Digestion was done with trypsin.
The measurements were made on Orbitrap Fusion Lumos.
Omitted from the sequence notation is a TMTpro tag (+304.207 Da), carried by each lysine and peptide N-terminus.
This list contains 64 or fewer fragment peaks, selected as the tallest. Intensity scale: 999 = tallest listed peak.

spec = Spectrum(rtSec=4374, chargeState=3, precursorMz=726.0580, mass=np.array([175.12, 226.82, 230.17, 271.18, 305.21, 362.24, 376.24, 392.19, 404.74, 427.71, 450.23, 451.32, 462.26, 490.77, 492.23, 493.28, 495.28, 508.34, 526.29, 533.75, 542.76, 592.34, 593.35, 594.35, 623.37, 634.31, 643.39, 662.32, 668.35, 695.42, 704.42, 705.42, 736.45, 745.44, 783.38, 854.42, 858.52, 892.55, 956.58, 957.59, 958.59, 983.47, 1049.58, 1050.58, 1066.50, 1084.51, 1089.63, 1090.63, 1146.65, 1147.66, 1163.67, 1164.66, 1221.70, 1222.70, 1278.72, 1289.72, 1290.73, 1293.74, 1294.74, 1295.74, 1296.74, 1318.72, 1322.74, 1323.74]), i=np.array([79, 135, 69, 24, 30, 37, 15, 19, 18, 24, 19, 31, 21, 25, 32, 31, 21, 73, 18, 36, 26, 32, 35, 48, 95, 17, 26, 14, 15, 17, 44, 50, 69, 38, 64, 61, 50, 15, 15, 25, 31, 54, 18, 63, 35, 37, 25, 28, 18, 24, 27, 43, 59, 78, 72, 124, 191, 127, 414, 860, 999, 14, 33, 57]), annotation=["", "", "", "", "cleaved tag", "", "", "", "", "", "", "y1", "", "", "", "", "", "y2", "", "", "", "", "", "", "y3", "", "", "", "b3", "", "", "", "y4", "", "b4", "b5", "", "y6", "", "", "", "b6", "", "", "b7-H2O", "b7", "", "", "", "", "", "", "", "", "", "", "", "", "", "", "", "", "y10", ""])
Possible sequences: {"AYEDAETVTGVIN(deam)GK": "probable"}
Chemical formula: C83[13C]14H156N18[15N]4O33
Precursor error: -1.6 ppm
Share of listed intensity explained: 12%
Backbone bonds with an ion: 10 of 14
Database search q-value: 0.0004
Measured neutral mass: 2175.152 Da
Residues the ladder does not order: A1-E3, V8-T9, G10-V11